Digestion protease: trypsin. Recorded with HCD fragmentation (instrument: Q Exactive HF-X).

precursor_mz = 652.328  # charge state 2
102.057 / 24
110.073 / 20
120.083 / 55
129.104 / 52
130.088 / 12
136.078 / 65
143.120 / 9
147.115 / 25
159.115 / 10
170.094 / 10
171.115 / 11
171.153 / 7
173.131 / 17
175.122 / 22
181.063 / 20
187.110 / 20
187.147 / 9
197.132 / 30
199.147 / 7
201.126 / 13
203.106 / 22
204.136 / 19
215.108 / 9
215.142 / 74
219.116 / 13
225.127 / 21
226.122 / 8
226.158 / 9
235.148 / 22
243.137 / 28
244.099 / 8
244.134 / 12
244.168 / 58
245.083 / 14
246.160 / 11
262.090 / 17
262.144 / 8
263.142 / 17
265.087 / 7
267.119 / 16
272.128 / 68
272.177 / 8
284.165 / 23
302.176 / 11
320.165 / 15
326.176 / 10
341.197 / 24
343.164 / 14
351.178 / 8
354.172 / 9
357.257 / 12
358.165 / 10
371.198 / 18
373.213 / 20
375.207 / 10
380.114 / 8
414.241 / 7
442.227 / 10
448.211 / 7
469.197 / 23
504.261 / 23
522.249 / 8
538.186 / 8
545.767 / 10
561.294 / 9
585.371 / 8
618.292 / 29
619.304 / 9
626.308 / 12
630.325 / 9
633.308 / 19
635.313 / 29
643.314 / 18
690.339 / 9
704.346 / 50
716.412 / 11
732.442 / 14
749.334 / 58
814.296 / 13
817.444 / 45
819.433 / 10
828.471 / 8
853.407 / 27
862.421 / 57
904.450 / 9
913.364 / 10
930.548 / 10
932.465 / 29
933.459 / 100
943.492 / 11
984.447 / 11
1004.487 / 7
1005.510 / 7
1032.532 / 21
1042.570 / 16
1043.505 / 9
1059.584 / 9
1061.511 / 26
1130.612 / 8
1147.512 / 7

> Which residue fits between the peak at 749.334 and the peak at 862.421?
Measured gap 113.087 versus residue mass 113.084: a match to leucine or isoleucine (L/I).

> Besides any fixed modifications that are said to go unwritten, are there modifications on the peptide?
Negative.

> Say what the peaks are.
ion	m/z
immonium E	102.057
y1	175.122
a3	244.134
y2	246.160
b3	272.128
b4	371.198
y3	375.207
y5	618.292
y6	749.334
y7	862.421
y8	933.459
y9	1032.532

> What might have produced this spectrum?
1) GDVVALMNEEAR	very strong, 99%

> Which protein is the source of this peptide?
GTPase HflX (hflX, A0A2X0R3B1, Brochothrix thermosphacta), residues 376 to 387.